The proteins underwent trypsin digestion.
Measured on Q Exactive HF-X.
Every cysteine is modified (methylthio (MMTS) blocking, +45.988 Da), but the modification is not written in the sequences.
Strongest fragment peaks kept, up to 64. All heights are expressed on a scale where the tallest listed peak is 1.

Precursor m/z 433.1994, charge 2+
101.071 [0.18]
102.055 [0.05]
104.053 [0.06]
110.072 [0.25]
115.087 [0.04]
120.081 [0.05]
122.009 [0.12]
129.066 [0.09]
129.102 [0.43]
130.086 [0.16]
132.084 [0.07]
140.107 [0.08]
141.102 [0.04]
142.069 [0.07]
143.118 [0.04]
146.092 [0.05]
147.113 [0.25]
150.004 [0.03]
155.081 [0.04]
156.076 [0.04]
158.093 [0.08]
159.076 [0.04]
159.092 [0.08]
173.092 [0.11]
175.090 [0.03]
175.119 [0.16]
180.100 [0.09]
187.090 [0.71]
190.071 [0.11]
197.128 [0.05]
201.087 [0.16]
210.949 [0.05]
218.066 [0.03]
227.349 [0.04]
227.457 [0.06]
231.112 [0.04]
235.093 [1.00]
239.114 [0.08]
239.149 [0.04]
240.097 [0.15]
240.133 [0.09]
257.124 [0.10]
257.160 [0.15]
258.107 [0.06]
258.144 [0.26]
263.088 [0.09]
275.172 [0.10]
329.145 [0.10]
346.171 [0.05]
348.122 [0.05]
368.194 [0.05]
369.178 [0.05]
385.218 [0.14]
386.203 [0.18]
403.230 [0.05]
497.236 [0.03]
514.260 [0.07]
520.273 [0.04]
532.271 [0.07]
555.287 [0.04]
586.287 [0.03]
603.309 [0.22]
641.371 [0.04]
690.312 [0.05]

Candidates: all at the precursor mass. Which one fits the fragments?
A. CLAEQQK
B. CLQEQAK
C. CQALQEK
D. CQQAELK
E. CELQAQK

A - CLAEQQK. Matching b and y ions: 6 for A, 3 for B, 1 for C, 1 for D and 2 for E.

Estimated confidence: almost certain, 99%
Peaks accounted for: y1 147.113, y2 275.172, y3 403.230, y4 532.271, y5 603.309, b2 263.088, y1-H2O 129.102, y1-NH3 130.086, y2-H2O 257.160, y2-NH3 258.144, y3-H2O 385.218, y3-NH3 386.203, y4-H2O 514.260, y5-NH3 586.287, a1 122.009, a2 235.093, int AEQ 329.145, imm. Q 101.071, imm. E 102.055